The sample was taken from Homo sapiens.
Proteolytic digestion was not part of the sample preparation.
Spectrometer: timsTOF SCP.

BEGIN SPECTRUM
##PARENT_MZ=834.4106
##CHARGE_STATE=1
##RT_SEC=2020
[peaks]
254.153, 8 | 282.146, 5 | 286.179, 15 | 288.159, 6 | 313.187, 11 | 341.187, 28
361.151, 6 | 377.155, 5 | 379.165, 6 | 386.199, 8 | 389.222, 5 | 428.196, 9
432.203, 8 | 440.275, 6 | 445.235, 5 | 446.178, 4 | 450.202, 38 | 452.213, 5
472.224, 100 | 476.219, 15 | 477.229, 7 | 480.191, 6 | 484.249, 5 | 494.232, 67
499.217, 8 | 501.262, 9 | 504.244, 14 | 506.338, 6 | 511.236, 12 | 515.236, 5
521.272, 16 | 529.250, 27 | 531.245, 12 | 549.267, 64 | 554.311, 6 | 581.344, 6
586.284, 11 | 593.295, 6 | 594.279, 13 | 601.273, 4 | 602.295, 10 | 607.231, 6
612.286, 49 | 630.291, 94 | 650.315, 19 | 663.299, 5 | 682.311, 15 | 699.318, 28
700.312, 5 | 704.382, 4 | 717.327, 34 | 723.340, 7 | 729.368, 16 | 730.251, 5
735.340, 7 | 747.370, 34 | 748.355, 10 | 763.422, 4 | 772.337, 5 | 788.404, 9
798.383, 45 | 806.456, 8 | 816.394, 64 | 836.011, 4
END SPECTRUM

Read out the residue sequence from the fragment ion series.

Precursor neutral mass is 833.403 Da (m/z 834.4106, charge state 1+).

The y-ion series, read from the C-terminus, with a start of 19.018 (water plus a proton):
y(n) 494.232: +475.214 = residues left unassigned
y(n) 593.295: +99.063 = V
y(n) 650.315: +57.020 = G
y(n) 747.370: +97.055 = P
Remainder from the last y ion to MH+: 87.04 = S

b series read N-terminus first; origin at a proton (1.007):
b(n) 341.187: +340.180 = residues left unassigned
b(n) 472.224: +131.037 = M
b(n) 529.250: +57.026 = G
b(n) 630.291: +101.041 = T
b(n) 717.327: +87.036 = S
From the last b ion up to MH+ less water: 99.07 = V

SPGVMGTSV matches; calculated mass 833.395 Da.

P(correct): 0.99
Fragment annotation: 254.153: internal-PGV; 288.159: y3-H2O; 313.187: a4; 341.187: b4; 377.155: internal-MGTS; 472.224: b5; 476.219: y5-H2O; 477.229: y5-H2O isotope; 494.232: y5; 511.236: b6-H2O; 529.250: b6; 593.295: y6; 602.295: a7; 612.286: b7-H2O; 630.291: b7; 650.315: y7; 699.318: b8-H2O; 700.312: b8-H2O isotope; 717.327: b8; 729.368: y8-H2O; 747.370: y8; 816.394: precursor-H2O